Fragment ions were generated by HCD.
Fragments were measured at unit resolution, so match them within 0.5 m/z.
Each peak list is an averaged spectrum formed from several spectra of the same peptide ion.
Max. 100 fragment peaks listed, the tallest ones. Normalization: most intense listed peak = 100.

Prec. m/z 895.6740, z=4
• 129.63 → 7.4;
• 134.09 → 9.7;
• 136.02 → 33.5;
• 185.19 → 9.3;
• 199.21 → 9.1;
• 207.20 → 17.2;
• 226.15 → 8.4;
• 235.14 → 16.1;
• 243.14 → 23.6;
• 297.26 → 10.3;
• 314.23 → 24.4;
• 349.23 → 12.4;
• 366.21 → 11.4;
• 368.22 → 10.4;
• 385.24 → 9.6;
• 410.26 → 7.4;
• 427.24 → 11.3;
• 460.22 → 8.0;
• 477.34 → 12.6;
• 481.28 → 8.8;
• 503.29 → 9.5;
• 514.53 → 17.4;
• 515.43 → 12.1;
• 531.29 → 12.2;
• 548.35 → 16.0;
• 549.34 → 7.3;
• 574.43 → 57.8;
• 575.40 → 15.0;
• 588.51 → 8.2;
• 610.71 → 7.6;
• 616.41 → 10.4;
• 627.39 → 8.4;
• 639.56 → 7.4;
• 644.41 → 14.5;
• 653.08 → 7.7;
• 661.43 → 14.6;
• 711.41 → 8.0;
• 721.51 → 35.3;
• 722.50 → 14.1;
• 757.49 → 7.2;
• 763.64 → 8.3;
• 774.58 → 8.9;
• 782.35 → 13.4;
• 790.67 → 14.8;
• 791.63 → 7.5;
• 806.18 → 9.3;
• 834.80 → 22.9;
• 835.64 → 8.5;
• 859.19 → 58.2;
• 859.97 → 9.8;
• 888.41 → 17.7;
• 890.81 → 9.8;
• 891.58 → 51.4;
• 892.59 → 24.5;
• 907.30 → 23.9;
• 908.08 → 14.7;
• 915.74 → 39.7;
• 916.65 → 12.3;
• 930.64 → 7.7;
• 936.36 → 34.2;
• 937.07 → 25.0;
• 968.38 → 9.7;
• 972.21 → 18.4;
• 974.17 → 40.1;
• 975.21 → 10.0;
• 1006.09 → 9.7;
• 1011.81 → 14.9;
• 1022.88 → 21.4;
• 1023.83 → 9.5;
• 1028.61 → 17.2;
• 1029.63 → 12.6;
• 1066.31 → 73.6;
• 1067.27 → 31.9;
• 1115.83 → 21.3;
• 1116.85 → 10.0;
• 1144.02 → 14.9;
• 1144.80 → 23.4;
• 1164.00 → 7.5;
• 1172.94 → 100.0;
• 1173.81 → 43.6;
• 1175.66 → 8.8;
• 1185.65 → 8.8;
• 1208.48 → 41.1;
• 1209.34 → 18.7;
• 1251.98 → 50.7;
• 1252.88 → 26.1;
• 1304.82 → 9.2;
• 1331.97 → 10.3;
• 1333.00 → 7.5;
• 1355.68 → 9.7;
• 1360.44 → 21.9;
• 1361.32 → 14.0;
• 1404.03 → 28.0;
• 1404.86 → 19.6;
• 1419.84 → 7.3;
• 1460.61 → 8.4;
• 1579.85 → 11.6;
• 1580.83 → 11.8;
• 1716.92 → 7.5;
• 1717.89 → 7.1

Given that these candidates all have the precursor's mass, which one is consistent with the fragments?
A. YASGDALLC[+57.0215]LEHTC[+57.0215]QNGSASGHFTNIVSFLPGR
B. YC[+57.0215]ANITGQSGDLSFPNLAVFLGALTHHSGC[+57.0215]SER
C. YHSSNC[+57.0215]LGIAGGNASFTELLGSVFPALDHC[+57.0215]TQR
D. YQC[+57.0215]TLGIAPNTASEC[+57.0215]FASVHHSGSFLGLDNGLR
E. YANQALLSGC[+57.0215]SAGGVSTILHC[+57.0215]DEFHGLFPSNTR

Option E.

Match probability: 99%
Annotated peaks:
136.02 immonium Y
207.20 a2
235.14 b2
349.23 b3
477.34 y4 or b4
531.29 b5-NH3
548.35 b5
549.34 b5 isotope
574.43 y5
575.40 y5 isotope
588.51 y10^2
644.41 b6-NH3
653.08 y11^2
661.43 b6
711.41 y18^3
721.51 y6
722.50 y6 isotope
774.58 b7
782.35 y21^3
790.67 y13^2
806.18 y22^3
834.80 y7 or y23^3
859.19 y14^2
888.41 y24^3
891.58 y8
892.59 y8 isotope
915.74 y15^2
936.36 y26^3
972.21 y16^2
974.17 y27^3
1022.88 y17^2
1028.61 y9
1029.63 y9 isotope
1066.31 y18^2
1115.83 y19^2
1144.02 y20^2
1172.94 y21^2
1175.66 y10
1208.48 y22^2
1251.98 y23^2
1304.82 y11
1331.97 y24^2
1360.44 y25^2
1404.03 y26^2
1419.84 y12
1460.61 y27^2
1579.85 y13
1580.83 y13 isotope
1716.92 y14
1717.89 y14 isotope